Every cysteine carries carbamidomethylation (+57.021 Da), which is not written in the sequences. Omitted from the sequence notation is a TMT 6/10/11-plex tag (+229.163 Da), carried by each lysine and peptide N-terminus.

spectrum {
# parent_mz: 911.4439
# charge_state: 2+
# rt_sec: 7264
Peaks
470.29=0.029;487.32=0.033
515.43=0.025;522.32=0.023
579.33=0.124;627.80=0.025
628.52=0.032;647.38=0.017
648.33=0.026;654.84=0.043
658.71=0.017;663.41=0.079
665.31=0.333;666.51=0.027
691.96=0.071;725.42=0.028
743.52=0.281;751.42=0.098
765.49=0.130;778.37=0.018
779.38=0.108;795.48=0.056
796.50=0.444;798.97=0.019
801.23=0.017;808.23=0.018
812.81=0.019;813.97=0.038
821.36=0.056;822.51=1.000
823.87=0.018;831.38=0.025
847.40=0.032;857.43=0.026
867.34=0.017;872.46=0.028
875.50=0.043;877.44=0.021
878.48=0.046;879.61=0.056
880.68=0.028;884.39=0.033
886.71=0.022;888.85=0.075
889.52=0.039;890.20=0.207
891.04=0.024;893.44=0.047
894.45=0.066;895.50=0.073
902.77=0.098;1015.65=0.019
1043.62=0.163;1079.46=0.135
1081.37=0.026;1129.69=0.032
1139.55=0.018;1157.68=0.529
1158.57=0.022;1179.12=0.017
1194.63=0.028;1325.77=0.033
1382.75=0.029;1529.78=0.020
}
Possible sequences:
1. LTALDYHNPAGFNC - 99%
Formula: C78[13C]4H121N20[15N]O24S
Calculated monoisotopic mass: 1820.8719 Da
Matched intensity: 62%
Protein match: RNA transcription, translation and transport factor protein (RTRAF, Q9Y224)
Neutral mass: 1820.873 Da
Peptide ends: one end was not made by the enzyme
Stretches of unproven order: L1-A3, Y6-H7, P9-A10
Assigned peaks: y6 665.31 | y7 779.38 | y9 1079.46 | y10 1194.63 | b3 515.43 | b4 628.52 | b5 743.52 | b7 1043.62 | b8 1157.68 | b8++ 579.33 | b10 1325.77 | b11 1382.75 | b12 1529.78 | b12++ 765.49 | b13++ 822.51 | y6-NH3 648.33 | b5-H2O 725.42 | b6-NH3 889.52 | a3 487.32 | a6 878.48 | a8 1129.69 | prec-H2O++ 902.77 | b8 13C 1158.57

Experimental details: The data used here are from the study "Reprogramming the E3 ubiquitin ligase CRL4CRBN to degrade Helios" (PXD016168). organism=Homo sapiens. Conditions of this sample: run type: fraction series; strain: Jurkat; material: cells; health: T-cell acute lymphoblastic leukemia cell line; time: 4 hours; tmt channels: vehicle (DMSO) x3, ALV1 1 µM, ALV2 1 µM; fraction: 15. The proteins had been digested by trypsin. Instrument = Orbitrap Fusion Lumos; fragmentation = CID. Expect fragment mass errors of up to 0.5 m/z.